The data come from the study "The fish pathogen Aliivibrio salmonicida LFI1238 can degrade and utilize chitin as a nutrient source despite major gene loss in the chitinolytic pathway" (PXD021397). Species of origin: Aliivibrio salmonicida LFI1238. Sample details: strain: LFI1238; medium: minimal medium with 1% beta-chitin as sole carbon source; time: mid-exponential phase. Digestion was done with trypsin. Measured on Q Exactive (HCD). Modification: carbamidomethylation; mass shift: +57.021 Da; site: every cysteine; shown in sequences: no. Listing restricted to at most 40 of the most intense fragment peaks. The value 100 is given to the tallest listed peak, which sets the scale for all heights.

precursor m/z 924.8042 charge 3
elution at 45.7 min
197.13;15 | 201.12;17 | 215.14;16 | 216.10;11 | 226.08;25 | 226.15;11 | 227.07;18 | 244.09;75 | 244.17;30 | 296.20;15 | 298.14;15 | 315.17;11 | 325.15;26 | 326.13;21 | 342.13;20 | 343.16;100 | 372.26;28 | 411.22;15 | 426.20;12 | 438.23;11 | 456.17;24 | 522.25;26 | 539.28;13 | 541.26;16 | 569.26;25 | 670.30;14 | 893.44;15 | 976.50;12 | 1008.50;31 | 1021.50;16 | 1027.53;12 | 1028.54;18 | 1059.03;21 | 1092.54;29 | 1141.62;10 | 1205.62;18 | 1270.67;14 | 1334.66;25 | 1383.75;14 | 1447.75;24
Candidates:
1) QDVLTVTPEDNIIELAQSM[Oxidation]TADKPK (confidence 99%)
Modifications: oxidation on M19; Elemental formula: C118H198N30O44S; Monoisotopic mass: 2771.3899 Da; Intensity explained: 85%; Bonds covered: 12 of 24; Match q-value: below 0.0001; Source protein: CBS domain-containing protein (VSAL_I2064, B6EHT6); Location: 80-104; Taxon: Aliivibrio salmonicida; Observed mass: 2771.391 Da
Interpreted peaks:
197.13 → int LT-H2O
201.12 → int TV
215.14 → int LT
216.10 → a_2
226.08 → b_2-H2O
226.15 → y_2-H2O
227.07 → b_2-NH3
244.09 → b_2
244.17 → y_2
315.17 → a_3
325.15 → b_3-H2O
326.13 → b_3-NH3
342.13 → int PED
343.16 → b_3
372.26 → y_3
438.23 → b_4-H2O
456.17 → int PEDN
539.28 → b_5-H2O
569.26 → int PEDNI
893.44 → y_8
976.50 → y_18-CH4SO++
1008.50 → y_18++
1021.50 → y_9
1028.54 → y_10-CH4SO
1059.03 → y_19++
1092.54 → y_10
1141.62 → y_11-CH4SO
1205.62 → y_11
1270.67 → y_12-CH4SO
1334.66 → y_12
1383.75 → y_13-CH4SO
1447.75 → y_13